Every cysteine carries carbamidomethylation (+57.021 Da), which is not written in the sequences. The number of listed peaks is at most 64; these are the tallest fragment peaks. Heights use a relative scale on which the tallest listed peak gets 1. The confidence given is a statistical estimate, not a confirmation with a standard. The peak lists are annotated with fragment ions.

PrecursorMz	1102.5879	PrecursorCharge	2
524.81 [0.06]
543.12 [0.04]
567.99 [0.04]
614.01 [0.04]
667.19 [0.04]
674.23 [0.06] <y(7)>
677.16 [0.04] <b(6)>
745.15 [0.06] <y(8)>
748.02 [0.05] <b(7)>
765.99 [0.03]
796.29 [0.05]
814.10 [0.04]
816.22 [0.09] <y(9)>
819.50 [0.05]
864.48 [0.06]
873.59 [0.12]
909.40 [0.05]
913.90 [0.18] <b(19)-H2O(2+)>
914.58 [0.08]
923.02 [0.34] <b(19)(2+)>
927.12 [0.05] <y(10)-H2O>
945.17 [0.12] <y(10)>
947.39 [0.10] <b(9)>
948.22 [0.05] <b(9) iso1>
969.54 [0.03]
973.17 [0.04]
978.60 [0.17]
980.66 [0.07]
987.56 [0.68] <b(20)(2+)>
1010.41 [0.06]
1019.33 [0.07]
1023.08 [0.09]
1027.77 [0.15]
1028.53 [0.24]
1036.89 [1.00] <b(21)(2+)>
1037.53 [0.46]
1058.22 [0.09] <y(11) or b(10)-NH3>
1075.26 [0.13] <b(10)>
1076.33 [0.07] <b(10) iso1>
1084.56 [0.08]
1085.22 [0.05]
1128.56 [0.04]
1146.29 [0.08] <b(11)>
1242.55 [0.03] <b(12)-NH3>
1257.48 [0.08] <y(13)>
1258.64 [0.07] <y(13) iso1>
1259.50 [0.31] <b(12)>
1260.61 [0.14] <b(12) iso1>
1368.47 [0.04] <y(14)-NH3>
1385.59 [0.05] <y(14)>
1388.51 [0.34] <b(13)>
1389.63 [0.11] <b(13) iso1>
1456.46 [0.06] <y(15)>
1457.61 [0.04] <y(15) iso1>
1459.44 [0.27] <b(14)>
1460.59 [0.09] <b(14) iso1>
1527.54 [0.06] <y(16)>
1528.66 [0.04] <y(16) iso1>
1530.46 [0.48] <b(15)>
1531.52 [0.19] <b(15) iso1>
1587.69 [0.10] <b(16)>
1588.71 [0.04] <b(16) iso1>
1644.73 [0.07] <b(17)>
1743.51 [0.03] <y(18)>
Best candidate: ANKFSEAAQKAIEAAGGTVEVI, probability 0.99
PTMs: none
Molecular formula: C96H158N26O33
Calculated mass: 2203.1485 Da
Mass error: +5.8 ppm
Intensity explained: 72%
Bonds covered: 16 of 21
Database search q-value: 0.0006
From protein: Large ribosomal subunit protein uL15 (rplO, A0A2T5IP64)
Protein positions: 125-146
Neutral mass: 2203.161 Da
Order not shown by the fragments: A1-F4, S5-E6, T18-V19

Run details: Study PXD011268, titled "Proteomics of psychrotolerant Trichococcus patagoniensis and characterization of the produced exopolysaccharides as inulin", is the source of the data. Source organism: Trichococcus patagoniensis. The sample: strain: DSM 18806T; material: cells; treatment: growth at 0 °C; extract: French press lysate, in-gel tryptic digest; fraction: gel slice d. Digestion protease: trypsin. Fragmentation was carried out by CID, with LTQ Orbitrap as the instrument. Fragment m/z values are accurate only to about 0.5.